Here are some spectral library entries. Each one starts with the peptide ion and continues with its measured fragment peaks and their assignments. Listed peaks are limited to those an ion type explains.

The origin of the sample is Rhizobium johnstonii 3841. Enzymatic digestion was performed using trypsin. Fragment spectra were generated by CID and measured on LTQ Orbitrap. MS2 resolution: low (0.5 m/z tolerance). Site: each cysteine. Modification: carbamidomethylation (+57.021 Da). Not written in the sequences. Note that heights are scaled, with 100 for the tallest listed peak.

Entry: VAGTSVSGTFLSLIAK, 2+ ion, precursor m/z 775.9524
1036.57 100.0 = y(10)
767.15 59.8 = precursor-H2O++
949.58 49.4 = y(9)
1222.60 22.8 = y(12)
497.36 22.8 = b(6)-H2O
1135.64 21.7 = y(11)
1037.54 17.6 = y(10) 13C
531.37 13.3 = y(5)
515.31 12.7 = b(6)
791.54 12.0 = y(7)
1018.57 10.9 = y(10)-H2O
644.53 10.1 = y(6)
892.60 9.6 = y(8)
950.71 8.7 = y(9) 13C
584.36 7.6 = b(7)-H2O
1002.40 7.4 = b(11)-H2O
398.23 6.7 = b(5)-H2O
444.41 6.2 = y(4)
742.43 5.5 = b(9)-H2O
1089.49 5.1 = b(12)-H2O
691.08 5.1 = y(14)++
1223.78 5.0 = y(12) 13C
1020.52 4.7 = b(11)
331.34 4.6 = y(3)
889.40 3.8 = b(10)-H2O
931.63 3.7 = y(9)-H2O
416.28 3.7 = b(5)
602.24 3.7 = b(7)
1136.65 3.6 = y(11) 13C
329.31 3.5 = b(4)
641.35 3.5 = b(8)-H2O
1220.55 3.1 = b(13)
1204.71 3.0 = y(12)-H2O
1380.67 2.9 = y(14)
760.54 2.6 = b(9)
907.48 2.4 = b(10)
487.43 2.1 = a(6)
1117.65 1.9 = y(11)-H2O
Chance of being right: 0.90

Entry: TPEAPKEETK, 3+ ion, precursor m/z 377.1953
514.91 100.0 = y(9)++
343.66 66.5 = y(9)+++
466.40 31.6 = y(8)++
248.22 21.0 = y(2)
441.84 20.4 = b(8)++
457.34 19.5 = y(8)-H2O++
401.84 12.8 = y(7)++
432.76 12.0 = b(8)-H2O++
399.24 7.5 = b(4)
328.02 4.7 = b(3)
731.43 3.0 = y(6)
Chance of being right: 0.99

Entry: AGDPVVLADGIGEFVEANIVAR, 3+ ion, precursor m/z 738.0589
984.01 100.0 = b(20)++
934.45 69.0 = b(19)++
772.47 47.2 = y(7)
1019.37 40.9 = b(21)++
781.13 37.5 = y(15)++
539.40 32.2 = b(6)
652.38 32.1 = b(7)
837.76 29.7 = y(16)++
643.56 23.7 = y(6)
345.29 20.4 = y(3)
1008.65 18.3 = b(11)
246.29 15.4 = y(2)
572.39 12.9 = y(5)
440.44 8.9 = b(5) or y(4)-H2O
634.44 8.0 = b(7)-H2O
509.95 7.4 = y(9)++
Chance of being right: 0.99

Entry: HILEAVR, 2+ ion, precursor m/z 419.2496
587.45 100.0 = y(5)
251.16 42.2 = b(2)
223.13 28.9 = a(2)
700.49 21.1 = y(6)
474.44 7.7 = y(4)
345.23 7.5 = y(3)
663.48 4.0 = b(6)
410.35 3.4 = precursor-H2O++
493.31 2.6 = b(4)
175.10 2.6 = y(1)
364.40 1.6 = b(3)
564.52 1.3 = b(5)
Chance of being right: 0.99

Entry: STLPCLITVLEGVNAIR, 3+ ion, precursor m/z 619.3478
784.92 100.0 = b(15)++
841.65 53.7 = b(16)++
758.74 50.7 = y(7)
629.55 47.7 = y(6)
484.35 38.4 = b(9)-H2O++
777.94 32.3 = y(14)++
572.47 27.0 = y(5)
536.45 26.2 = y(10)++
834.90 24.9 = y(15)++
288.43 22.1 = y(2)
672.54 21.6 = b(6)
612.57 21.4 = y(6)-NH3
436.46 19.2 = y(8)++
274.30 9.2 = a(3)
Chance of being right: 0.99